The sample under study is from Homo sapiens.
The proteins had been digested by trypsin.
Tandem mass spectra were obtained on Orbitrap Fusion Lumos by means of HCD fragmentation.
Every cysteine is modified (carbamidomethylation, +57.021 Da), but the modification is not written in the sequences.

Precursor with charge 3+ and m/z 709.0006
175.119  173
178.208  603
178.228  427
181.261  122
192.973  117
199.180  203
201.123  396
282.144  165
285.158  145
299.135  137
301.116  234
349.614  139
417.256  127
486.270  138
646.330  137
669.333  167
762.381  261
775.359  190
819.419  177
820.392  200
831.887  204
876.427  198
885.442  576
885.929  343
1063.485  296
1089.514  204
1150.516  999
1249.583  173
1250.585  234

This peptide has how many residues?
Residue count: 17.

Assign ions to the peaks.
| m/z | ion |
|---|---|
| 175.12 | y1+ +R |
| 417.26 | y2+ +K[+114.0429] |
| 819.42 | y5+ +ECL |
| 1063.49 | y7+ +DE |
| 1150.52 | y8+ +S |
| 1249.58 | y9+ +V |
| 775.36 | y12++ +GNE |
| 831.89 | y13++ +L |
| 282.14 | b3-H2O+ |
| 201.12 | a2+ |
| 285.16 | int LGN |
| 301.12 | int GNE |
| 1250.59 | y9+ 13C |

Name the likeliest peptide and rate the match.
EVAYLGNEVSDEECLK[+114.0429]R
Confidence: near certain, 99%